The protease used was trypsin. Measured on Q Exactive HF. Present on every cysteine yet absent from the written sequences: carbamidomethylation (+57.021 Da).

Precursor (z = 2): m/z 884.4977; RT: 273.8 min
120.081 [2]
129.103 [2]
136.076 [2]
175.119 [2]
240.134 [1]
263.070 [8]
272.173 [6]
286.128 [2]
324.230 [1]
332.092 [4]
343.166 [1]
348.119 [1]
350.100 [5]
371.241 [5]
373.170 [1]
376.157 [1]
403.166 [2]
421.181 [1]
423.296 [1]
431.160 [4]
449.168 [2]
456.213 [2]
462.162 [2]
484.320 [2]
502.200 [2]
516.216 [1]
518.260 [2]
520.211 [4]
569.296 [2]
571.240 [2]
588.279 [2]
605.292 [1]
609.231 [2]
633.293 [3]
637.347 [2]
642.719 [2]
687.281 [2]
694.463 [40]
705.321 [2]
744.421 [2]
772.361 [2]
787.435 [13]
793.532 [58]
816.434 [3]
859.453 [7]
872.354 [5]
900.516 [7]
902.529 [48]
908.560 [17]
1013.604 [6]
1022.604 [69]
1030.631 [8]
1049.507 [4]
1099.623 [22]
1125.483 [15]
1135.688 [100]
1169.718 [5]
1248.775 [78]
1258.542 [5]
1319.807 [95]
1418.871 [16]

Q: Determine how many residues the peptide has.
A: Residues: 16.

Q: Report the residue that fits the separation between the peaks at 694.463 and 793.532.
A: The step is 99.069; valine (V) has residue mass 99.068 and matches it.

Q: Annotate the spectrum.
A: y1 +R 175.119, y2 +P 272.173, y3 +V 371.241, y4 +L 484.320, y6 +PL 694.463, y7 +V 793.532, y8 +D 908.560, y9 +N 1022.604, y10 +L 1135.688, y11 +L 1248.775, y12 +A 1319.807, y13 +V 1418.871, b2 +M(ox)D 263.070, b3 +S 350.100, b4 +V 449.168, b5 +A 520.211, b6 +L 633.293, b3-H2O 332.092, b4-H2O 431.160, b5-CH4SO 456.213, b5-H2O 502.200, b6-CH4SO 569.296, PLL internal 324.230, DSVA internal 373.170, VPLL internal 423.296

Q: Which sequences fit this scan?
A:
#1 M(ox)DSVALLNDVPLLVPR: 90%